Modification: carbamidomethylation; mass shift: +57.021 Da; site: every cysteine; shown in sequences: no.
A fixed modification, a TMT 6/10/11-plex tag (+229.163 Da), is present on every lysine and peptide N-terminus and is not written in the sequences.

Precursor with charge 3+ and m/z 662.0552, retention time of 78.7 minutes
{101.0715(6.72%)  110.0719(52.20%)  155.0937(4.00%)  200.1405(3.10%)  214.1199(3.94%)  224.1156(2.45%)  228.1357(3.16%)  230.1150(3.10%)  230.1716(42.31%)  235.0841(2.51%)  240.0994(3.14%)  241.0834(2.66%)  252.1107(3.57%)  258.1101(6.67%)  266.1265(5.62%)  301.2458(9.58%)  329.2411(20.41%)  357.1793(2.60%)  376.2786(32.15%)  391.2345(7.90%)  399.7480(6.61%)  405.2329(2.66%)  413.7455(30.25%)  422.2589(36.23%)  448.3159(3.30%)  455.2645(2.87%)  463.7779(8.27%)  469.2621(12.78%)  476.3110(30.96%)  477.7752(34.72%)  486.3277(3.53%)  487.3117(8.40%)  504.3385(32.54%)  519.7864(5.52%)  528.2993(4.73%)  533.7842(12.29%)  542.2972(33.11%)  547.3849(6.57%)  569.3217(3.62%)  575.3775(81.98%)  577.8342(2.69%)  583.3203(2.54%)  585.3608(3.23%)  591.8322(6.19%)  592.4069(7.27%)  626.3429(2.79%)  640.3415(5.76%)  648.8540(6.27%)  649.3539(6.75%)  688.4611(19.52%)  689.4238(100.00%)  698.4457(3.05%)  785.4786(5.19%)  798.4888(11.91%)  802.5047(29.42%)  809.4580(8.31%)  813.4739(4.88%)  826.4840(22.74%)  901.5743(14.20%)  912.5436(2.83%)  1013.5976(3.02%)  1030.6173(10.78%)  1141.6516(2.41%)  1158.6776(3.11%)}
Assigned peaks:
ion	m/z
y1	376.2786
y2	504.3385
y4	688.4611
y5	802.5047
y6	901.5743
y7	1030.6173
y8	1158.6776
b1	329.2411
b2	476.3110
b3	575.3775
b4	689.4238
b5	826.4840
b5++	413.7455
b6++	477.7752
b7++	542.2972
b8++	591.8322
b9++	648.8540
y2-H2O	486.3277
y2-NH3	487.3117
y5-NH3	785.4786
y7-NH3	1013.5976
y8-NH3	1141.6516
b5-NH3	809.4580
b5-NH3++	405.2329
b6-NH3++	469.2621
b7-NH3++	533.7842
b8-NH3++	583.3203
b9-NH3++	640.3415
a1	301.2458
a2	448.3159
a3	547.3849
a5	798.4888
internal NL-CO	200.1405
internal VN	214.1199
internal NH-CO	224.1156
internal NL	228.1357
internal QE-CO	230.1150
internal QE-H2O	240.0994
internal NH	252.1107
internal QE	258.1101
internal HQ	266.1265
internal QEV	357.1793
immonium Q	101.0715
immonium H	110.0719
intact tag	230.1716
b9++ 13C	649.3539
Likeliest peptide: VFVNHQEVNLAQK
Posterior probability: 99%
Not ruled out: n/a
Modifications: only the fixed ones | Elemental formula: C84[13C]8H148N22[15N]2O24 | Theoretical neutral mass: 1983.1307 Da | Error: +6.6 ppm | Intensity explained: 87% | Backbone bonds with an ion: 11 of 12 | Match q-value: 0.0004 | From protein: Stage 0 sporulation protein A homolog (Dhaf_2918, B8FYL8) | Organism: Desulfitobacterium hafniense | Measured neutral mass: 1983.144 Da

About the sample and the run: organism=Desulfitobacterium hafniense DCB-2. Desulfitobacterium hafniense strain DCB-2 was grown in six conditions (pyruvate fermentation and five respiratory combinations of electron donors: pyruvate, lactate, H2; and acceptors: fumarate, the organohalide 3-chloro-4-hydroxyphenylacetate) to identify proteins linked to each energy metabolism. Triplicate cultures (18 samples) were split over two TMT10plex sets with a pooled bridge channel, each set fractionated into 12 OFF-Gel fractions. Experimental condition: strain: DCB-2; material: cells; extract: OFF-Gel peptide fraction; fraction: 09. Enzymatic digestion was performed using trypsin. The mass spectrometer used was Orbitrap Fusion Lumos, with HCD as the fragmentation method.